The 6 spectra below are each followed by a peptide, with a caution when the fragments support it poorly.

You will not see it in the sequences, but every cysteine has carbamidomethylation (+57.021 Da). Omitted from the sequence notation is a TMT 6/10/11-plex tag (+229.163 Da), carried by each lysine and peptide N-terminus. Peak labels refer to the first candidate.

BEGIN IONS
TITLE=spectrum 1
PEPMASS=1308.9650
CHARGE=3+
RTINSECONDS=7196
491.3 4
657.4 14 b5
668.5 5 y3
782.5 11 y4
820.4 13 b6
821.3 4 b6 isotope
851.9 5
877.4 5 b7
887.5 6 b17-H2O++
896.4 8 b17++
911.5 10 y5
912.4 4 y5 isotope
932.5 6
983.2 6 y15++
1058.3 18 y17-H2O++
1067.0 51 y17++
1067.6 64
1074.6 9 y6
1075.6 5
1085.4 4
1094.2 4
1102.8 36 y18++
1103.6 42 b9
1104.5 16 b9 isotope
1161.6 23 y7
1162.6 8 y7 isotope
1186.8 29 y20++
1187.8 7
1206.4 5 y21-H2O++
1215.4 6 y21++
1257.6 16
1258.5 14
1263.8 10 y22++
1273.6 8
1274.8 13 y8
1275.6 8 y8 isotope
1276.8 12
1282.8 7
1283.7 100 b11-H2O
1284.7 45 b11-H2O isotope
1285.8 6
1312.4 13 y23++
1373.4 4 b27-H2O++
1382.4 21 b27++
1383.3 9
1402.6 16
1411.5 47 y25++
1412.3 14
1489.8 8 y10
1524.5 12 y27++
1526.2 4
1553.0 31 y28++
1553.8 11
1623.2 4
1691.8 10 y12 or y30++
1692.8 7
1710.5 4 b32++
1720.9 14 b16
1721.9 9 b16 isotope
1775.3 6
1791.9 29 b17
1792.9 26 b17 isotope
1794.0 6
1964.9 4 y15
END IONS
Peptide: GPASDYGPEPTPPGPAAPAGTDTTSQLSYENYEK via the M+1 peak
Certainty: very likely
Could also be: none close
Matched intensity: 76% | Protein's organism: Homo sapiens

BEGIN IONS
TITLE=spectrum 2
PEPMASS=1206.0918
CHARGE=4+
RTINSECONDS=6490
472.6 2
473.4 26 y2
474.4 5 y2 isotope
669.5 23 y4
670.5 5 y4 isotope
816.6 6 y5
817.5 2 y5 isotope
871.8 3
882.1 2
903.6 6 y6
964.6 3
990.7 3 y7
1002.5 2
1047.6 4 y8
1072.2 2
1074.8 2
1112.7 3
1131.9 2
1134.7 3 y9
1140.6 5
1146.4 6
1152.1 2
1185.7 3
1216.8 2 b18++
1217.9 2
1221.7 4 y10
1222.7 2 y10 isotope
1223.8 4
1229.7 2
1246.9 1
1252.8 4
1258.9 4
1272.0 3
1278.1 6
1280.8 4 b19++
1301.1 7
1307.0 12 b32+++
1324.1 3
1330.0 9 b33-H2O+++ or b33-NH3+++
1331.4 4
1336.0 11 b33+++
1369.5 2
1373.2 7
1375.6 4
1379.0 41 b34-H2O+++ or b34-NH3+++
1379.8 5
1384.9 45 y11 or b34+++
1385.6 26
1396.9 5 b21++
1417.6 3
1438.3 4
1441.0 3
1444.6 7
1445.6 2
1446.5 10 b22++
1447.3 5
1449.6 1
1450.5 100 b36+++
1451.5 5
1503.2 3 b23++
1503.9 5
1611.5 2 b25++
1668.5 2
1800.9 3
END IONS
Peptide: QKPATETSMNTASHSLCEQTMVNSENTYSSGSSFPVPK via the M+1 peak
Certainty: very likely
Could also be: none close
Matched intensity: 67% | Protein's organism: Homo sapiens

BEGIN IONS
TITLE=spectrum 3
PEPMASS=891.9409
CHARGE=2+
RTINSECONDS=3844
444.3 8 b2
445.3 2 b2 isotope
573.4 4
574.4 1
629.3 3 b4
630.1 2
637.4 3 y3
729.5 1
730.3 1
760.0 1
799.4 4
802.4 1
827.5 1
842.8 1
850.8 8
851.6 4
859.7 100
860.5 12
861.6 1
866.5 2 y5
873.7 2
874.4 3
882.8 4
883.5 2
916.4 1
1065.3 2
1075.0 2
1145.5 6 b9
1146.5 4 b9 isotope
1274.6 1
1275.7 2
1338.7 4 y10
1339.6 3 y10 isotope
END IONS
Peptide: VDGQTGENDM(ox)NK via the M+1 peak
Certainty: likely
Could also be: none close

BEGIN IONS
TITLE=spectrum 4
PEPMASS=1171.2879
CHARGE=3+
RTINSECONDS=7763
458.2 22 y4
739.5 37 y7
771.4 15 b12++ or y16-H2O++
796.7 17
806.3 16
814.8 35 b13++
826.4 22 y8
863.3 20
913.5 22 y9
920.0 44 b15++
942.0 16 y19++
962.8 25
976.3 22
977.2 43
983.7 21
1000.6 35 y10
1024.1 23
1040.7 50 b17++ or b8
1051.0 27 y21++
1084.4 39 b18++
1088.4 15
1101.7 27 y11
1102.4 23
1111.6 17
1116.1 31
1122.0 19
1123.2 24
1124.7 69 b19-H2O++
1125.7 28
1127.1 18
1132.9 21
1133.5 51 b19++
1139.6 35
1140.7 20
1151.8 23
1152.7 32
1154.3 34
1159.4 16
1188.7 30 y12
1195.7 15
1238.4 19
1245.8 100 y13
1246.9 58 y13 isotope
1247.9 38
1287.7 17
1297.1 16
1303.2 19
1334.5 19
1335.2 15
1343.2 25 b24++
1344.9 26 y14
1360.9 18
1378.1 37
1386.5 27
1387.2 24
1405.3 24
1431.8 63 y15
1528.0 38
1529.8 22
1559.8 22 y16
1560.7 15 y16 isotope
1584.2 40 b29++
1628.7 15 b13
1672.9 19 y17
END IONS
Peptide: SHPSLSTTNQQMSPIIQSVGSTSSSPALLGIR via the M+1 peak
Certainty: near certain
Could also be: none close
Matched intensity: 51% | Protein's organism: Homo sapiens

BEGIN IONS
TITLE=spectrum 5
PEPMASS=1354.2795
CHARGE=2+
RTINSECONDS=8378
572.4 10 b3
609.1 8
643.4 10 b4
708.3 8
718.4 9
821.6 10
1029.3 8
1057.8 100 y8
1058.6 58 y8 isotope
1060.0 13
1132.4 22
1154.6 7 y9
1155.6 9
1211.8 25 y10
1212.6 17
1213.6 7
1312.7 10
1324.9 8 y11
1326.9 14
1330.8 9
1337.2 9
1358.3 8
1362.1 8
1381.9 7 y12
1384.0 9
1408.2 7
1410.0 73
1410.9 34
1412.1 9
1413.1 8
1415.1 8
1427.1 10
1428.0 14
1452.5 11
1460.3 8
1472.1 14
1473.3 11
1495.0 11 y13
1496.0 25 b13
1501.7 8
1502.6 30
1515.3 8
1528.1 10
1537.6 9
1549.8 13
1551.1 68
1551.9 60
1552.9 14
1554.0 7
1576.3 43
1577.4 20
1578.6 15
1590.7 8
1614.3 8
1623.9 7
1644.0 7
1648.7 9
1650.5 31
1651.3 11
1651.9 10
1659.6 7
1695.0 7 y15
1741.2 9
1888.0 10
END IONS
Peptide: TQIAPGSQTVLGIGPGPADLIDK via the M+1 peak
Certainty: very likely
Could also be: none close
Matched intensity: 25% | Protein's organism: Homo sapiens

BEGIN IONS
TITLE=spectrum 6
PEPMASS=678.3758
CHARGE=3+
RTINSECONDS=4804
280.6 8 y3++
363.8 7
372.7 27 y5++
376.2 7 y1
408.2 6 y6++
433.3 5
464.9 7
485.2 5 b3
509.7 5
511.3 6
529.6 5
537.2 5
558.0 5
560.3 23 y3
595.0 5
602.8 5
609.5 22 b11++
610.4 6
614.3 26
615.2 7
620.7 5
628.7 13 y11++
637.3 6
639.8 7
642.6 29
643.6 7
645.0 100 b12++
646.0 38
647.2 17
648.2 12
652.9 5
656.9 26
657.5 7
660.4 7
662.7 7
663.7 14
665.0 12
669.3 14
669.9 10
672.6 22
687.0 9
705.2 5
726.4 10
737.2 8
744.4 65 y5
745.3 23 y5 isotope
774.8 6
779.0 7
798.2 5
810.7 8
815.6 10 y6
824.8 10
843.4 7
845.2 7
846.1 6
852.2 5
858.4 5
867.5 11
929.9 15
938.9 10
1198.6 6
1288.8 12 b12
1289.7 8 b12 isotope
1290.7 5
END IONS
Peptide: APSPPPPGSEAAPSPSK via the M+1 peak
Certainty: very likely
Could also be: none close
Matched intensity: 41% | Protein's organism: Homo sapiens

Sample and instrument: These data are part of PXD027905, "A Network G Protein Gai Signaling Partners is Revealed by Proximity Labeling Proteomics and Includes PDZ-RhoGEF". This sample is of Homo sapiens origin. The study used BioID2 proximity labeling in intact cells to find proteins that selectively interact with the GTP-bound (active) form of Gαi1. Biotinylated proteins from cells expressing BioID2-tagged Gαi1 constructs, including a constitutively active mutant, were compared by TMT 10-plex quantitative proteomics. All conditions are multiplexed in one pooled, fractionated sample. The protease here was trypsin. Spectra were acquired by CID fragmentation; the instrument was Orbitrap Fusion. Fragments were measured at unit resolution, so match them within 0.5 m/z.